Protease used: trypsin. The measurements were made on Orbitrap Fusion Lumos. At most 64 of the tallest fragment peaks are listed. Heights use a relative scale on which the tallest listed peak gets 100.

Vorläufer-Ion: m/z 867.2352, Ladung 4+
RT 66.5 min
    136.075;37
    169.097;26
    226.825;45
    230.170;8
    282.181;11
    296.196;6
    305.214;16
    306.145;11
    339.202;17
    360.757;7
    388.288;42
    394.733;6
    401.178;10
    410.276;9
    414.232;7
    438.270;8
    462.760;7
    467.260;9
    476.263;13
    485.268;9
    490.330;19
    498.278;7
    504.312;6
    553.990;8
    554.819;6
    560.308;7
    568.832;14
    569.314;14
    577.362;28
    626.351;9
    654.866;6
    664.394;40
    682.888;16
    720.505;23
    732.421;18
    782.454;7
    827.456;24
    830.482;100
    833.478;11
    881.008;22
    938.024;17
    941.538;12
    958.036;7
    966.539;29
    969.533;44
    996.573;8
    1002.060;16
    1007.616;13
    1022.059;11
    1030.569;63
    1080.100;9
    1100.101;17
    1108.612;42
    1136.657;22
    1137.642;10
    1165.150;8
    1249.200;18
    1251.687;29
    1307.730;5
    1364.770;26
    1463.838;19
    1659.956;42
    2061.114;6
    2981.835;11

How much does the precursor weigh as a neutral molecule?
Applying (m/z − 1.00728) × 4 yields 3464.912 Da.

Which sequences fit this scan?
#1 AAYSSGK[TMTpro]PAIGVGAGNTPVVIDETADIK[TMTpro]R 0.99

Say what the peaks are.
136.075 (immonium Y), 169.097 (int. PA), 282.181 (int. PAI), 296.196 (int. PVV), 305.214 (whole tag), 306.145 (b3), 339.202 (int. PAIG), 360.757 (y3++), 438.270 (int. PAIGV), 476.263 (b7-H2O++), 485.268 (b7++), 490.330 (int. GK[TMTpro]), 504.312 (y6++), 553.990 (y12+++), 560.308 (b9-H2O++), 568.832 (y7++), 569.314 (b9++), 577.362 (int. SGK[TMTpro]), 626.351 (y8++), 664.394 (int. SSGK[TMTpro]), 682.888 (y9++), 720.505 (y3), 830.482 (y12++), 881.008 (y13++), 938.024 (y14++), 941.538 (a7), 958.036 (y15-NH3++), 966.539 (y15++), 969.533 (b7), 1007.616 (y6), 1022.059 (y17-NH3++), 1030.569 (y17++), 1080.100 (y18++), 1100.101 (y19-NH3++), 1108.612 (y19++), 1136.657 (y7), 1165.150 (y20++), 1249.200 (y22++), 1251.687 (y8), 1307.730 (b11), 1364.770 (y9), 1659.956 (y12)

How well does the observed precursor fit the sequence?
Computed m/z 867.2354, giving -0.2 ppm error.